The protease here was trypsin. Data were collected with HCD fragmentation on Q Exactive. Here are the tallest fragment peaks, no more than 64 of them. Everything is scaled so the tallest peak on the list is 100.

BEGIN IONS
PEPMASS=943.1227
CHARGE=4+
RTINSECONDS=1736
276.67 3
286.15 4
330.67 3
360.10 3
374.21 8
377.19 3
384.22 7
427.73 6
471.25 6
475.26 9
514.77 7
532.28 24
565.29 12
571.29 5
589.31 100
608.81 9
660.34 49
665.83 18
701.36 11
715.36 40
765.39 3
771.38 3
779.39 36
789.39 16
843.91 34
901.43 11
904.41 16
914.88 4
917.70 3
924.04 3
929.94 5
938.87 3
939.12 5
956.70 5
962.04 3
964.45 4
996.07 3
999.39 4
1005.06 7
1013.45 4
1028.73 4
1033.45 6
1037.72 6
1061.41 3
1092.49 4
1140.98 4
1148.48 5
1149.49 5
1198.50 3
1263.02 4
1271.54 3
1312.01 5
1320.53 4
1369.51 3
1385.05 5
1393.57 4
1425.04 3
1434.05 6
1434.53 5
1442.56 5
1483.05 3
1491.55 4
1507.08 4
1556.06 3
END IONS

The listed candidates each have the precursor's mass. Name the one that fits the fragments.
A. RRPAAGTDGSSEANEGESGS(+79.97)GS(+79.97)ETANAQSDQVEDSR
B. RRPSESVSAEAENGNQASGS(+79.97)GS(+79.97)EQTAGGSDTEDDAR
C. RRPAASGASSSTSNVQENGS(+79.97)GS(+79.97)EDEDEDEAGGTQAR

The answer is RRPAASGASSSTSNVQENGS(+79.97)GS(+79.97)EDEDEDEAGGTQAR, option C.

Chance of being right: 0.90
Labelled peaks:
b5(2+) 276.67
y6-H2O(2+) 286.15
y7(2+) 330.67
internal DED 360.10
y3 374.21
b8(2+) 384.22
b9(2+) 427.73
b10(2+) 471.25
y4 475.26
b11(2+) 514.77
y5 532.28
b12(2+) 565.29
y6-H2O 571.29
y6 589.31
b13(2+) 608.81
y7 660.34
b14(2+) 665.83
b15(2+) 715.36
y8-H2O 771.38
b16(2+) 779.39
y8 789.39
b17(2+) 843.91
y9 904.41
parent-NH3(4+) 938.87
parent-NH3(4+)+i 939.12
y10 1033.45
y11 1148.48
y11+i 1149.49
b27-NH3(2+) 1425.04